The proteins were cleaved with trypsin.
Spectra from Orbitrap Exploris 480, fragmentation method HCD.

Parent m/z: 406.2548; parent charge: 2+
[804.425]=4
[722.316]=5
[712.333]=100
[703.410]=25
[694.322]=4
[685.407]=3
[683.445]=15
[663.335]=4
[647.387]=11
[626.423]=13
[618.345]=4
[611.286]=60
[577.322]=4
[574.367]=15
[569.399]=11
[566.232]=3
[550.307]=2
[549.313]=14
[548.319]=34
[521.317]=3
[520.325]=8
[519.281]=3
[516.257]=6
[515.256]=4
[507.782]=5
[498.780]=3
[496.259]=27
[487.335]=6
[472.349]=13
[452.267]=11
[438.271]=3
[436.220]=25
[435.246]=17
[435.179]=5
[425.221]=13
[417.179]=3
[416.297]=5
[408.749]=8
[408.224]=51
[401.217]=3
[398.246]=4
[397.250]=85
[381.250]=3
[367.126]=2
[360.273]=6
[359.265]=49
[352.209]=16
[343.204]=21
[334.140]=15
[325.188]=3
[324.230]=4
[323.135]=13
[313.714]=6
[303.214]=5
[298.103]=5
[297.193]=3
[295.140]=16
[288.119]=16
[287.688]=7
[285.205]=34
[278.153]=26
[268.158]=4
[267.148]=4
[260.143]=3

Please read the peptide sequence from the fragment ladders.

With a charge of 2+, the precursor at m/z 406.2548 amounts to 810.495 Da as a neutral molecule.

From a start of water plus a proton (19.018), the y ions read from the C-terminal end:
y(n) 359.265: +340.247 = a gap that this step does not resolve
y(n) 472.349: +113.084 = L/I
y(n) 569.399: +97.050 = P
y(n) 626.423: +57.024 = G
y(n) 683.445: +57.022 = G
Subtract the last y ion from the whole peptide (MH+): 128.06 = Q

Together the steps give QGGPL[gap 340.247], with each open stretch written as its mass. Read L as L or I.

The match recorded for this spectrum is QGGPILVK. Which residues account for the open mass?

LVK accounts for the 340.247 gap (calc. 340.247).
Calculated mass 810.496 Da; observed 810.495 Da.

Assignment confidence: 0.99
What each peak is:
m/z 285.205: y5 2+
m/z 313.714: y6 2+
m/z 323.135: b4-NH3
m/z 324.230: internal-PIL
m/z 325.188: internal-GGPI
m/z 359.265: y3
m/z 381.250: internal-GPIL
m/z 397.250: p-H2O 2+
m/z 436.220: b5-NH3
m/z 472.349: y4
m/z 548.319: b6-H2O
m/z 569.399: y5
m/z 626.423: y6
m/z 647.387: b7-H2O
m/z 683.445: y7
Probably mixed in: VTDAFMK (2+, m/z 406.20): y2 278.153, y3 425.221, y4 496.259, y5 611.286, y6 712.333